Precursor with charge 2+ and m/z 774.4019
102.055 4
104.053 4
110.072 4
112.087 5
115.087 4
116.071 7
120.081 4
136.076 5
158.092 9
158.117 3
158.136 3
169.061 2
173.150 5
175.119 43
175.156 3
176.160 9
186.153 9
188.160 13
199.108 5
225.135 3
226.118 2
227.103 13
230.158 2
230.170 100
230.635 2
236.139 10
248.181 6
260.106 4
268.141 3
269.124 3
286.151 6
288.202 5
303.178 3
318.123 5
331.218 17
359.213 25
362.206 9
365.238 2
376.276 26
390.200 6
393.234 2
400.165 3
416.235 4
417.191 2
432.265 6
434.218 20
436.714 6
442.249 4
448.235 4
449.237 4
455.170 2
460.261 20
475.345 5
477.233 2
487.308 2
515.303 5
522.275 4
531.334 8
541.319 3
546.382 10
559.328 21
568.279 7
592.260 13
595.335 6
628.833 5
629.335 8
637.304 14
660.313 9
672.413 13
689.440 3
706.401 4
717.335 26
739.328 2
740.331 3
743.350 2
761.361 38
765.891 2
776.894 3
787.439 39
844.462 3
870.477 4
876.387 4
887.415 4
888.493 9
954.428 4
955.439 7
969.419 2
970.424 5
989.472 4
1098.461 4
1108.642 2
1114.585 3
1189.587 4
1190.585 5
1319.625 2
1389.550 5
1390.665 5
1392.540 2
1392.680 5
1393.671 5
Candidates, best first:
1. [TMT6plex]-ETVLDTPEMQR: confident, 99%
Modifications: a TMT 6/10/11-plex tag on the N-terminus | Formula: C62[13C]4H111N16[15N]O23S | Explained intensity: 54% | Cleavages seen: 9 of 10 | Observed mass: 1546.789 Da
Peak labels:
mz,ion
175.119,y1+
303.178,y2+
434.218,y3+
660.313,y5+
761.361,y6+
876.387,y7+
989.472,y8+
1189.587,y10+
359.213,b1+
460.261,b2+
559.328,b3+
672.413,b4+
787.439,b5+
888.493,b6+
1114.585,b8+
158.092,y1-NH3+
286.151,y2-NH3+
417.191,y3-NH3+
743.350,y6-H2O+
442.249,b2-H2O+
541.319,b3-H2O+
870.477,b6-H2O+
331.218,a1+
432.265,a2+
531.334,a3+
765.891,precursor-NH3++
102.055,imm(E)
104.053,imm(M)
112.087,imm(R-NH3)
230.170,tag ion
1190.585,y10+ iso1

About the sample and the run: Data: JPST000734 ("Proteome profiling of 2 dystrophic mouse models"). Sampled organism(s): Mus musculus. Conditions of this sample: strain: C57BL/6 background; material: tibialis anterior muscle; health: mixed: healthy and Duchenne muscular dystrophy models; time: 16 weeks of age; multiplexed genotypes: wild type, mdx, mdx52 (3 mice each); fraction: IEF fraction 20. Digestion of the proteins employed trypsin. The fragmentation method was HCD, and the measurements were made on Q Exactive.